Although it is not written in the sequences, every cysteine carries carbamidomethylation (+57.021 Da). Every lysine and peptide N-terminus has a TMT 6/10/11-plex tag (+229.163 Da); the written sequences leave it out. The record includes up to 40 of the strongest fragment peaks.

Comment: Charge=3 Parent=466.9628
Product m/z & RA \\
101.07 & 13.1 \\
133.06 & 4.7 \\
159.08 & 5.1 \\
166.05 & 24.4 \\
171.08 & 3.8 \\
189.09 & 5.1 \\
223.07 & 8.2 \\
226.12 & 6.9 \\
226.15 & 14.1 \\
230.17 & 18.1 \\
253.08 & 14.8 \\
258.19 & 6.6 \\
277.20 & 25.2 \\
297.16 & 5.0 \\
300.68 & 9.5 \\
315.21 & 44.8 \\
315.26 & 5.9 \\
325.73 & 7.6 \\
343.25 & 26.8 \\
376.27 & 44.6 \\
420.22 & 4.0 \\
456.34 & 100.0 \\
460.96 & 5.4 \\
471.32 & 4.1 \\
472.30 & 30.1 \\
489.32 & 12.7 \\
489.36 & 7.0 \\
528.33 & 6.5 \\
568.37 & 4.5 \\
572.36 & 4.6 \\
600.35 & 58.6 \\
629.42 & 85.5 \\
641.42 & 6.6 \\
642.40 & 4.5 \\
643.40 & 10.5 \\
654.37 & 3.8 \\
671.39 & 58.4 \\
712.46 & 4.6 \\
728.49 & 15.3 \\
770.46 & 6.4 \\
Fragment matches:
mz,ion
629.42,y4
600.35,b3
671.39,b4
315.21,y4++
376.27,y1
472.30,b2
343.25,b1
230.17,cleaved tag
728.49,y5
101.07,immonium Q
643.40,a4
489.36,y2
770.46,b5
315.26,a1
460.96,p-H2O+++
572.36,a3
654.37,b4-NH3
Candidates:
1. IEQAVGT[Dehydrated]LK	0.90
PTMs: dehydration on T7 | Share of listed intensity explained: 60% | Bonds covered: 7 of 8 | Order not shown by the fragments: G6-T7

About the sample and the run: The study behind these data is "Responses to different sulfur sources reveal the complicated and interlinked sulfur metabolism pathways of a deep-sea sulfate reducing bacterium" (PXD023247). This sample is of Oceanidesulfovibrio marinus origin. The sample: run type: fraction series; strain: CS1; material: cells. Digestion: trypsin. The mass spectrometer used was Q Exactive Plus, with HCD as the fragmentation method.